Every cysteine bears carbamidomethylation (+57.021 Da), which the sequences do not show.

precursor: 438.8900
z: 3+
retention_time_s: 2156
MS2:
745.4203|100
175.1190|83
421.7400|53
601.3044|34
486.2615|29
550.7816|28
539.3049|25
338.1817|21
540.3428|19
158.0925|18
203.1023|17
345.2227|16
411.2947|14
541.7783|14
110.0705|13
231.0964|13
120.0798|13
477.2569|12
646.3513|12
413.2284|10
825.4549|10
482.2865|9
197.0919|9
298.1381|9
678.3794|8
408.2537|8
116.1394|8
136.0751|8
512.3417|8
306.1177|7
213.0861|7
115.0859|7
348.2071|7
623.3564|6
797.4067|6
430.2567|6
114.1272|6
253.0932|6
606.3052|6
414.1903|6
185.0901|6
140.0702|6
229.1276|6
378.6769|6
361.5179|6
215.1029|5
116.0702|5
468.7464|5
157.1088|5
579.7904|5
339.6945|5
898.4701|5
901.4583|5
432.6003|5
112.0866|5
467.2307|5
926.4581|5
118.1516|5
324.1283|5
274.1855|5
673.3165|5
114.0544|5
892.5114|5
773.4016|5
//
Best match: [Acetyl]-ATEEFRGHAVR
Conf.: very strong
Molecular formula: C56H87N19O18
Calculated mass: 1313.6476 Da
Mass error: +0.4 ppm
Explained intensity: 56%
Bond coverage: 10 of 10
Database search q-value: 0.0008
Protein: Protein FAM219B (Fam219b, Q14DQ1)
Position in protein: 2-12
Species: Mus musculus
Precursor neutral mass: 1313.648 Da
Order not shown by the fragments: none
Matched peaks: y1 175.1190 | y7^2 421.7400 | y10^2 601.3044 | y8^2 486.2615 | y9^2 550.7816 | y5 539.3049 | y1-NH3 158.0925 | int(TE-CO) 203.1023 | y3 345.2227 | y9-H2O^2 541.7783 | imm H 110.0705 | int(TE) 231.0964 | imm F 120.0798 | y8-H2O^2 477.2569 | y7-NH3^2 413.2284 | y7-NH3 825.4549 | y4 482.2865 | b2-H2O 197.0919 | y6-NH3 678.3794 | int(TE-H2O) 213.0861 | y6^2 348.2071 | b2 215.1029 | y1-H2O 157.1088 | y6-NH3^2 339.6945 | imm R-NH3 112.0866 | y2 274.1855 | b1 114.0544

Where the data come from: Species sampled: Mus musculus. Experimental condition: strain: C57BL/6; material: primary cortical neurons (embryonic, 7 days in vitro); medium: neurobasal medium with B27; extract: N-terminal peptide enrichment (TAILS); fraction: fraction 1. Enzyme used for proteolysis: trypsin. Data were collected with HCD fragmentation on LTQ Orbitrap.